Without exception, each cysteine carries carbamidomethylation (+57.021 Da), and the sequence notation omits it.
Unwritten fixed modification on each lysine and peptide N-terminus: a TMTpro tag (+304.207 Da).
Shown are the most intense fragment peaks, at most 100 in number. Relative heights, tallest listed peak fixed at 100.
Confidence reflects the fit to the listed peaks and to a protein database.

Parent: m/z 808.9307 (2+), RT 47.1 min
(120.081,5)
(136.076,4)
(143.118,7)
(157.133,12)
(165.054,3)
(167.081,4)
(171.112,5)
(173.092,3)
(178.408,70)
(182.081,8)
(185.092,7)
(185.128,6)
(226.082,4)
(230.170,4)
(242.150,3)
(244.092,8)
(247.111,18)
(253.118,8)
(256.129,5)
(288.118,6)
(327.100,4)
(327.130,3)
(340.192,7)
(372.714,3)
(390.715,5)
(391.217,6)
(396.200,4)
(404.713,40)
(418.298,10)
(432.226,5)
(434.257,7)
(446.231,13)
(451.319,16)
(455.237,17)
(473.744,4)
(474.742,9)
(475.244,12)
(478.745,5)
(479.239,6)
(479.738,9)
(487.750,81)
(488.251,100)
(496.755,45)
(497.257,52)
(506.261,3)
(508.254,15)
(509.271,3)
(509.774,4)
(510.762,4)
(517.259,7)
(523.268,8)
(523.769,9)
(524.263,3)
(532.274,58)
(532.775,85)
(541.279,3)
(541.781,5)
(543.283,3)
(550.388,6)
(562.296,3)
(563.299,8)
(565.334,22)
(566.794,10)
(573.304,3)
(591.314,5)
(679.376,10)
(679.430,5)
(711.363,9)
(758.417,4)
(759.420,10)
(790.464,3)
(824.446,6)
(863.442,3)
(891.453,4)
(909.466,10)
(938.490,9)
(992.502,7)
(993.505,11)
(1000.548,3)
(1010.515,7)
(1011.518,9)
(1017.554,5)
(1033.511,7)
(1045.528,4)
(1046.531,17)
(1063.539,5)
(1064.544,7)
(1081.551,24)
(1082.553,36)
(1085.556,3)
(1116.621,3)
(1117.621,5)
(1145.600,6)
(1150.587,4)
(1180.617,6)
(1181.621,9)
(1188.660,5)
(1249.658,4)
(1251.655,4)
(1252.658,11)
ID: LM[+15.9949]NETTAVALAY
Confidence in the match: probable
Runners-up: none found
Formula: C65[13C]7H118N14[15N]2O23S; Matched intensity: 12%; Bonds covered: 10 of 11; Neutral mass: 1615.847 Da; Peptide ends: one end was not made by the enzyme
Peak labels:
182.081: y1 +Y
253.118: y2 +A
938.490: y9
418.298: b1 +L
565.334: b2 +M[+15.9949]
679.376: b3 +N
909.466: b5 +ET
1010.515: b6 +T
1081.551: b7 +A
1180.617: b8 +V
1251.655: b9 +A
891.453: b5-H2O
992.502: b6-H2O
1017.554: b7-CH4SO
1063.539: b7-H2O
1116.621: b8-CH4SO
136.076: Y immonium

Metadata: Sample organism: Homo sapiens. enzyme=trypsin. MS instrument: Orbitrap Fusion Lumos | fragmentation: HCD.